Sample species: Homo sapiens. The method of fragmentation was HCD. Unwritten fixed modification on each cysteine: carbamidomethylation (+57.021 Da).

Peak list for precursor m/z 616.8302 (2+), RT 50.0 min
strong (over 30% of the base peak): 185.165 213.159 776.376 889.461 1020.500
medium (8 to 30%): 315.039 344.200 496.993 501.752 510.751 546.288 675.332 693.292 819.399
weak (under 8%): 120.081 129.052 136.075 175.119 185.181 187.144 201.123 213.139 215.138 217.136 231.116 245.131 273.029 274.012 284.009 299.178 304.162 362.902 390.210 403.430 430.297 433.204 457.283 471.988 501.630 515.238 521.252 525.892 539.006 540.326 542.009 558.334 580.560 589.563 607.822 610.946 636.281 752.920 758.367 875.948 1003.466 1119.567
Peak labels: y1 at 175.12; y2 at 304.16; y3 at 433.20; y4 at 546.29; y5 at 675.33; y6 at 776.38; y7 at 889.46; y8 at 1020.50; y8++ at 510.75; y9 at 1119.57; b2 at 213.16; b3 at 344.20; b4 at 457.28; b5 at 558.33; y6-H2O at 758.37; y8-NH3 at 1003.47; y8-H2O++ at 501.75; b5-H2O at 540.33; a2 at 185.17; precursor-H2O++ at 607.82; internal LT-CO at 187.14; internal LT at 215.14; internal ML-CO at 217.14; internal VM at 231.12; internal ML at 245.13
Suggested sequence: IVMLTELEER
Probability: 0.99
Mods: none
Molecular formula: C53H93N13O18S
Monoisotopic mass: 1231.6482 Da
Precursor mass error: -1.9 ppm
Share of listed intensity explained: 79%
Protein: Receptor-type tyrosine-protein phosphatase alpha (PTPRA, P18433)
Residues: 629-638
Residues the ladder does not order: none